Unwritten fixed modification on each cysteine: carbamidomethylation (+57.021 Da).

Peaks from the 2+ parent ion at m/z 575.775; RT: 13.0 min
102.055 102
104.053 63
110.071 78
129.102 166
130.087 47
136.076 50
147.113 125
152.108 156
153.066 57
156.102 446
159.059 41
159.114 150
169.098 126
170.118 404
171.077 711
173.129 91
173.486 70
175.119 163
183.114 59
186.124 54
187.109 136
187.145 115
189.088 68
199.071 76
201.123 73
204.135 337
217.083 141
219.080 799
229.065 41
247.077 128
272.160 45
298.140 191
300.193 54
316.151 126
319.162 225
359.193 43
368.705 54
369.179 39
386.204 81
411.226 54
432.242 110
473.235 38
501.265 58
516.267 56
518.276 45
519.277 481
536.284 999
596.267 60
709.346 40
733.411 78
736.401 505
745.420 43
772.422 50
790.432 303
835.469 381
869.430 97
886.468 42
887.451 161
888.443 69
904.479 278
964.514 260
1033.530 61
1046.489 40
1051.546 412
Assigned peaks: immonium M = 104.053; y1-H2O = 129.102; y1-NH3 = 130.087; y1 = 147.113; y2-H2O = 186.124; y2-NH3 = 187.109; y2 = 204.135; a2 = 219.080; b2-H2O = 229.065; b2 = 247.077; internal SLD-H2O = 298.140; internal SLD = 316.151; y3 = 319.162; internal GK[+86.0368]S = 359.193; internal NGK[+86.0368] = 386.204; y4 = 432.242; internal NGK[+86.0368]S = 473.235; y5-H2O = 501.265; y5 = 519.277; y6 = 733.411; y7-H2O = 772.422; y7 = 790.432; y8-H2O = 886.468; y8-NH3 = 887.451; y8 = 904.479
Putative peptide: DMNGK[+86.0368]SLDGK
Confidence in the match: 90%
Elemental formula: C46H79N13O19S; Calculated monoisotopic mass: 1149.5336 Da; Explained intensity: 39%; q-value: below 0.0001; Neutral mass: 1149.535 Da; Order not fixed by the main ion series: D1-M2

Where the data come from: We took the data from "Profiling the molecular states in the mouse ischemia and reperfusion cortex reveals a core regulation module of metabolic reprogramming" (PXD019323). Organism of origin: Mus musculus. The protein sample was treated with trypsin for digestion. Data were collected with HCD fragmentation on Q Exactive Plus.